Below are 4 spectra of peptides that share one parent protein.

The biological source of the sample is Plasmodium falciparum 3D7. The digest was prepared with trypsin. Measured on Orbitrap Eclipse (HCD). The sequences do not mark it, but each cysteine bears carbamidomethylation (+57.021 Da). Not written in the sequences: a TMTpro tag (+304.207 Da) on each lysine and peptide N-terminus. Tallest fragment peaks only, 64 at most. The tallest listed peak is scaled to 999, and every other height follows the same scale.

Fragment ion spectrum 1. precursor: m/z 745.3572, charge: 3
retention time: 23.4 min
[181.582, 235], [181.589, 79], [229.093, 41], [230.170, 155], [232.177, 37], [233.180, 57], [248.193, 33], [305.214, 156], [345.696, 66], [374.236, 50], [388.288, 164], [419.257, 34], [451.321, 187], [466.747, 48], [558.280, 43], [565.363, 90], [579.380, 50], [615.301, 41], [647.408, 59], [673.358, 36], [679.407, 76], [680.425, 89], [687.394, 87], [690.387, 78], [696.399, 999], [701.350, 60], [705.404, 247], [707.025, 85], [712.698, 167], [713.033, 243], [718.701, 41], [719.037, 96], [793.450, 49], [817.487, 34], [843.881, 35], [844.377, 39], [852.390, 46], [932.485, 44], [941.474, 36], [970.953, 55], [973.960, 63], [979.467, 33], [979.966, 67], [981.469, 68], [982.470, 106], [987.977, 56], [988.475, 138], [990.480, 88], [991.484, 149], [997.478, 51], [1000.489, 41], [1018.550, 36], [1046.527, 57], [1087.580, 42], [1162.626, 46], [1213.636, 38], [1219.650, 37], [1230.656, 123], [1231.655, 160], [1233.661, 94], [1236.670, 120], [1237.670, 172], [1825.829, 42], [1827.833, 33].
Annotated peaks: 451.32 -> y1+, 565.36 -> y2+, 679.41 -> y3+, 793.45 -> y4+, 419.26 -> b1+, 690.39 -> b3+, 345.70 -> b3++, 932.49 -> b6+, 466.75 -> b6++, 1046.53 -> b7+, 673.36 -> b3-NH3+, 558.28 -> b8-H3PO4++, 615.30 -> b9-H3PO4++, 712.70 -> p-H3PO4+++, 305.21 -> whole tag, 713.03 -> p-H3PO4+++ isotope
Best hit: NRDGANNS(+79.97)NNNNNK (99%)

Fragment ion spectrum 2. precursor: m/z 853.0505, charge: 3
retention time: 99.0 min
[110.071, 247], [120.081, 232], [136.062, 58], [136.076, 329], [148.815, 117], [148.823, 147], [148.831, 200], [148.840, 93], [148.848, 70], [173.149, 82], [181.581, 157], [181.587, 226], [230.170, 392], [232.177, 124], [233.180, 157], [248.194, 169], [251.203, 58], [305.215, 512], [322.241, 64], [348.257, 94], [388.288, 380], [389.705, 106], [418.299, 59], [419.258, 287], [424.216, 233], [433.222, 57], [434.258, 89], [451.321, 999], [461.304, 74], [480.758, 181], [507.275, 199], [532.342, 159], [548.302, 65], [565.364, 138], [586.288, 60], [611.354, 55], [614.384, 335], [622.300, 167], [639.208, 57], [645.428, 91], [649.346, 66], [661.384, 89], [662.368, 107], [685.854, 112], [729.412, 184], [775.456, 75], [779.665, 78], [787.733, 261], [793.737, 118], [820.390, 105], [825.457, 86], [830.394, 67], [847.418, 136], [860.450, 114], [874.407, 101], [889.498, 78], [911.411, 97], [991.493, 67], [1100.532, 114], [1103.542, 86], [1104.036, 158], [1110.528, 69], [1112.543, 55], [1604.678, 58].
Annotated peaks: 451.32 -> y1+, 614.38 -> y2+, 729.41 -> y3+, 860.45 -> y4+, 991.49 -> y5+, 507.28 -> b2+, 622.30 -> b3+, 389.71 -> b4++, 586.29 -> b7++, 847.42 -> b5-H3PO4+, 424.22 -> b5-H3PO4++, 480.76 -> b6-H3PO4++, 820.39 -> p-H3PO4+++, 136.08 -> immonium Y, 305.22 -> whole tag
Best hit: SDDRS(+79.97)LINS(+79.97)NMMDYK (99%)

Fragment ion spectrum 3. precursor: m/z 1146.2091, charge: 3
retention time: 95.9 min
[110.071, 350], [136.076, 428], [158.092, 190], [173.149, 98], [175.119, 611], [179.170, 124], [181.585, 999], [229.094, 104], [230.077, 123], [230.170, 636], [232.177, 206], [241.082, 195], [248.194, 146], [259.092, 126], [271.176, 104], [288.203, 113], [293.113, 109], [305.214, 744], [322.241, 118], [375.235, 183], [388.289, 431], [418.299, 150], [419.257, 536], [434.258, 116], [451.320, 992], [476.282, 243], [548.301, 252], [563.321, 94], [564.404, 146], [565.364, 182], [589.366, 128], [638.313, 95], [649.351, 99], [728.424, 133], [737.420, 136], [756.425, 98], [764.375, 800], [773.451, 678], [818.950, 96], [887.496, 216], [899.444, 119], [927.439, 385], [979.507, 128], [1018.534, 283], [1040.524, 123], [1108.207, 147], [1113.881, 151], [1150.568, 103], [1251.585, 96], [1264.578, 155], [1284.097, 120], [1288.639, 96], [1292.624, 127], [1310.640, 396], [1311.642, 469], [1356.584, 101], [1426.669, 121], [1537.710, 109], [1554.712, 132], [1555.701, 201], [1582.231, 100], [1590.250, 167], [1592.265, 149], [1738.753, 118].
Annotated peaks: 175.12 -> y1+, 288.20 -> y2+, 375.24 -> y3+, 476.28 -> y4+, 589.37 -> y5+, 773.45 -> y7+, 887.50 -> y8+, 1018.53 -> y9+, 1310.64 -> y11+, 1554.71 -> y13+, 419.26 -> b1+, 548.30 -> b2+, 649.35 -> b3+, 764.38 -> b4+, 927.44 -> b5+, 1040.52 -> b6+, 158.09 -> y1-NH3+, 271.18 -> y2-NH3+, 756.43 -> y7-NH3+, 1292.62 -> y11-H2O+, 1738.75 -> y15-H3PO4+, 899.44 -> a5+, 293.11 -> internal YE, 136.08 -> immonium Y, 305.21 -> whole tag, 1311.64 -> y11+ isotope
Best hit: NETDYIKQS(+79.97)DEDYEMNPSITSLR (99%)

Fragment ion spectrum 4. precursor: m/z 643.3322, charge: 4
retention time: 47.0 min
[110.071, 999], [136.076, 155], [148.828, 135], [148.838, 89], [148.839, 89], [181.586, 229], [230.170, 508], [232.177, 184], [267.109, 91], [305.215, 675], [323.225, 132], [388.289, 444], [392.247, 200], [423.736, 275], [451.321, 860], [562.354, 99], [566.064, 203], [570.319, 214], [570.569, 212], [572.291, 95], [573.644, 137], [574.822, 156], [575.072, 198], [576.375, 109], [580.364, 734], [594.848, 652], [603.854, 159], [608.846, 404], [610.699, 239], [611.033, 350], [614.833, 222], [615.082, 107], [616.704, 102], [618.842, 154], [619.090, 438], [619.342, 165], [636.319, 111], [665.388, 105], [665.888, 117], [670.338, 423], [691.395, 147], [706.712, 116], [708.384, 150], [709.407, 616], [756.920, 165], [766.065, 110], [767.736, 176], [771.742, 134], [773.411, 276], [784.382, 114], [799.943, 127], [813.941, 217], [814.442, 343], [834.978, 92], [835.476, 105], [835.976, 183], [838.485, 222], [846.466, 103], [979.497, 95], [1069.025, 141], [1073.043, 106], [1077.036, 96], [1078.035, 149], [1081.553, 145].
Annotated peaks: 451.32 -> y1+, 580.36 -> y2+, 709.41 -> y3+, 846.47 -> y4+, 423.74 -> y4++, 392.25 -> b1+, 670.34 -> b3+, 784.38 -> b4+, 608.85 -> b5++, 665.39 -> b6++, 562.35 -> y2-H2O+, 691.40 -> y3-H2O+, 572.29 -> y7-H3PO4++, 756.92 -> b8-H3PO4++, 813.94 -> b9-H3PO4++, 618.84 -> p-H3PO4++++, 110.07 -> immonium H, 136.08 -> immonium Y, 305.22 -> whole tag, 619.09 -> p-H3PO4++++ isotope, 619.34 -> p-H3PO4++++ 2nd isotope, 665.89 -> b6++ isotope, 814.44 -> b9-H3PO4++ isotope
Best hit: SYDNKIS(+79.97)NNHEEK (99%)

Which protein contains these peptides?
Guanylate cyclase alpha (GCalpha, Q8IHY1).